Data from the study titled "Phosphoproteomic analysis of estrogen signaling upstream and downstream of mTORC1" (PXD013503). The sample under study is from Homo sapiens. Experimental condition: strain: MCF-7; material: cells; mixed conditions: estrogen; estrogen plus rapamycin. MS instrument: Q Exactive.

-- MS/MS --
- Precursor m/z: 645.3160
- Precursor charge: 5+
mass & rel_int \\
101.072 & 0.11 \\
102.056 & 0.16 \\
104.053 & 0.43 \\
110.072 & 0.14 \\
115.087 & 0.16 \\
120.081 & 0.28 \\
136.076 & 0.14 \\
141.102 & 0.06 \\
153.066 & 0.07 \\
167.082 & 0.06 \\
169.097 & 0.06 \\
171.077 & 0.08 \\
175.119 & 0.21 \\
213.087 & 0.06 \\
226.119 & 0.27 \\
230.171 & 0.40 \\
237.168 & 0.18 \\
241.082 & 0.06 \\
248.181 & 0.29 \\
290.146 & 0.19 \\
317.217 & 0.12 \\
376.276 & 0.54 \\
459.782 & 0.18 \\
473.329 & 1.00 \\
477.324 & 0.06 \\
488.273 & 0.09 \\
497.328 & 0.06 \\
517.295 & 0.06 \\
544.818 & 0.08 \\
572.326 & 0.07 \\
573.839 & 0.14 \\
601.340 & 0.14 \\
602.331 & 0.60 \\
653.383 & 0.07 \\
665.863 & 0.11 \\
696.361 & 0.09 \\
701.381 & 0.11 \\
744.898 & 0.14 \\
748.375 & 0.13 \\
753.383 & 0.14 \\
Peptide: [+229.1629]-RSQSSSLLDMGNMSAS[+79.9663]DLDVADRTK[+229.1629]
Certainty: 0.95
Lower-ranked matches: [+229.1629]-RSQSSSLLDMGNMS[+79.9663]ASDLDVADRTK[+229.1629] 0.05
The site of the modification is ambiguous.
Modifications: a TMT 6/10/11-plex tag on the N-terminus, phosphorylation on S16 and a TMT 6/10/11-plex tag on K25 | Chemical formula: C122[13C]8H223N36[15N]2O50PS2 | Calculated monoisotopic mass: 3221.5463 Da | Protein match: Exocyst complex component 1 (EXOC1, Q9NV70) | Location: 486-510
Fragment matches (top candidate): y(1) = 376.276; y(2) = 477.324; y(3)++ = 317.217; y(6)++ = 459.782; y(7)++ = 517.295; y(8)++ = 573.839; b(7)++ = 488.273; b(8)++ = 544.818; b(9)++ = 602.331; b(11)++ = 696.361; b(12)++ = 753.383; y(10)-H3PO4++ = 665.863; y(11)-H3PO4++ = 701.381; immonium Q = 101.072; immonium M = 104.053; tag ion = 230.171